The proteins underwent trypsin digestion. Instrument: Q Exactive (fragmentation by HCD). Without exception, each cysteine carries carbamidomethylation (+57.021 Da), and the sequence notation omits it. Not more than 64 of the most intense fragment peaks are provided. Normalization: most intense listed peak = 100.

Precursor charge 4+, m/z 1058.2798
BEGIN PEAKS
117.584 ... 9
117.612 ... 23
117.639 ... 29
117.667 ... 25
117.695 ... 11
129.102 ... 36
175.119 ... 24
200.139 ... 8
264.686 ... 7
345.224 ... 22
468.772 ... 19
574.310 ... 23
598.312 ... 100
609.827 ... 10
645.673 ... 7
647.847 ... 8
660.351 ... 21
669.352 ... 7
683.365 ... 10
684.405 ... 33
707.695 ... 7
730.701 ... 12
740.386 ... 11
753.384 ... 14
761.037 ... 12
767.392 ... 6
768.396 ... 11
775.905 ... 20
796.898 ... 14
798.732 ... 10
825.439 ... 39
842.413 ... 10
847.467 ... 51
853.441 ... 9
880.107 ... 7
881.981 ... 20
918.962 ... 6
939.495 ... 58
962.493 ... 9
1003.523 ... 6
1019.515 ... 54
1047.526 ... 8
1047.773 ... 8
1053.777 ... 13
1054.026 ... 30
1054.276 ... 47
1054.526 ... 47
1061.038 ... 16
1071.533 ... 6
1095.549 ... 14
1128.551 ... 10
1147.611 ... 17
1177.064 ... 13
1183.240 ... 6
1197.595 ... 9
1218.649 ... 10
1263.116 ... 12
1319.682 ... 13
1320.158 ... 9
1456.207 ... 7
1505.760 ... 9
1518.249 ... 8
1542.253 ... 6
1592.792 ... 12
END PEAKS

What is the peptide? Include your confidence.
KPRPTRAEGSDVANAVLDGADCIMLSGETAKGDYPLEAVR [0.99]

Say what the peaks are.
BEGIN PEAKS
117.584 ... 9 unknown
117.612 ... 23 unknown
117.639 ... 29 unknown
117.667 ... 25 unknown
117.695 ... 11 unknown
129.102 ... 36 unknown
175.119 ... 24 y1
200.139 ... 8 internal AK
264.686 ... 7 unknown
345.224 ... 22 y3
468.772 ... 19 b8++
574.310 ... 23 y10++
598.312 ... 100 b11++
609.827 ... 10 y11++
645.673 ... 7 b19+++
647.847 ... 8 b12++
660.351 ... 21 y12++
669.352 ... 7 b20+++
683.365 ... 10 b13++
684.405 ... 33 y6
707.695 ... 7 b21+++
730.701 ... 12 unknown
740.386 ... 11 b14++
753.384 ... 14 y14++
761.037 ... 12 b22+++
767.392 ... 6 b15-NH3++
768.396 ... 11 unknown
775.905 ... 20 b15++
796.898 ... 14 y15++
798.732 ... 10 b23+++
825.439 ... 39 b16++
842.413 ... 10 b24+++
847.467 ... 51 y7
853.441 ... 9 y16++
880.107 ... 7 b25+++
881.981 ... 20 b17++
918.962 ... 6 y17++
939.495 ... 58 b18++
962.493 ... 9 y8
1003.523 ... 6 b20++
1019.515 ... 54 y9
1047.526 ... 8 unknown
1047.773 ... 8 unknown
1053.777 ... 13 parent-H2O++++
1054.026 ... 30 parent-NH3++++
1054.276 ... 47 parent-NH3++++ 13C
1054.526 ... 47 parent-NH3++++ 13C2
1061.038 ... 16 b21++
1071.533 ... 6 unknown
1095.549 ... 14 unknown
1128.551 ... 10 b33+++
1147.611 ... 17 y10
1177.064 ... 13 y22++
1183.240 ... 6 unknown
1197.595 ... 9 b23++
1218.649 ... 10 y11
1263.116 ... 12 b24++
1319.682 ... 13 unknown
1320.158 ... 9 unknown
1456.207 ... 7 b28++
1505.760 ... 9 y14
1518.249 ... 8 y29++
1542.253 ... 6 b30++
1592.792 ... 12 y15
END PEAKS

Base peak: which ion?
For m/z 598.312, the assignment is b11++: the first 11 residues (KPRPTRAEGSD), charge 2+.